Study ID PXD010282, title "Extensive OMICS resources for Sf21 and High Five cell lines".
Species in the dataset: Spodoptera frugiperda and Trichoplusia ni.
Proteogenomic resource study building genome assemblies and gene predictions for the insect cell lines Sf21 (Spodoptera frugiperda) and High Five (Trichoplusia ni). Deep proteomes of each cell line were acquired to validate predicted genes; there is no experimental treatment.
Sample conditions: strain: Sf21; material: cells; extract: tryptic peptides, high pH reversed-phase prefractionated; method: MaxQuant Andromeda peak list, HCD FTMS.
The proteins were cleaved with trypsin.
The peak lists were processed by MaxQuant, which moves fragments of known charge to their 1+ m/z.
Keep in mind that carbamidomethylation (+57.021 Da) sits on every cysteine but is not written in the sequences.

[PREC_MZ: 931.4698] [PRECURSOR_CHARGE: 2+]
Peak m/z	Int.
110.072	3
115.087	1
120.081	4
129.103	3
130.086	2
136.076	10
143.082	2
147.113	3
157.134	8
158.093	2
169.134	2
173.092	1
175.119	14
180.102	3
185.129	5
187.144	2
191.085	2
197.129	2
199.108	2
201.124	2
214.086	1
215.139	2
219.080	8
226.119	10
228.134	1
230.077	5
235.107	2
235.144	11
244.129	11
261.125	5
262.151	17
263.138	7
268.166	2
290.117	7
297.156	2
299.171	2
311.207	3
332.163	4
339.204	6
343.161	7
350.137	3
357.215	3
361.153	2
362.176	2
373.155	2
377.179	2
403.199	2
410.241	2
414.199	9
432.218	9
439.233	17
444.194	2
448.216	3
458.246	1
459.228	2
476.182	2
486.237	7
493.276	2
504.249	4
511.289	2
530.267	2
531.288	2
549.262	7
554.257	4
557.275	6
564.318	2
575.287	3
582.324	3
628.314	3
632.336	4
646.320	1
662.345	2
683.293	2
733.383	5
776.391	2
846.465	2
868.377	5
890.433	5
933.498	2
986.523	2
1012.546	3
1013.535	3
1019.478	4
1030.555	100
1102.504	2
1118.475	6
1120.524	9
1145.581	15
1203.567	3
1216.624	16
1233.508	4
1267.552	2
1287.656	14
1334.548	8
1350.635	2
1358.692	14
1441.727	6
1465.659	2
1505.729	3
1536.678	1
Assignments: y1 = 175.119 | y3 = 432.218 | y4 = 531.288 | y5 = 632.336 | y6 = 733.383 | y7 = 846.465 | y8 = 933.498 | y9 = 1030.555 | y10 = 1145.581 | y11 = 1216.624 | y12 = 1287.656 | y13 = 1358.692 | y14 = 1505.729 | b2 = 143.082 | b3 = 244.129 | b4 = 357.215 | b5 = 504.249 | b6 = 575.287 | b7 = 646.320 | y1-NH3 = 158.093 | y9-H2O = 1012.546 | y9-NH3 = 1013.535 | y14-CH4SO = 1441.727 | b3-H2O = 226.119 | b4-H2O = 339.204 | b5-H2O = 486.237 | b6-CH4SO = 511.289 | b6-H2O = 557.275 | b7-CH4SO = 582.324 | b7-H2O = 628.314 | a2 = 115.087 | internal AT = 173.092 | internal TL-CO = 187.144 | internal M[Oxidation]A-CO = 191.085 | internal TL-H2O = 197.129 | internal SL = 201.124 | internal TL = 215.139 | internal M[Oxidation]A = 219.080 | internal VQ = 228.134 | internal LM[Oxidation] = 261.125 | internal M[Oxidation]AA = 290.117 | internal LM[Oxidation]A = 332.163 | internal M[Oxidation]AAA = 361.153 | internal TLM[Oxidation] = 362.176 | internal LM[Oxidation]AA = 403.199
Ranking:
  AATLM[Oxidation]AAADPSLTTVQER, secure
Modified residues: oxidation on M5; Bonds covered: 15 of 17; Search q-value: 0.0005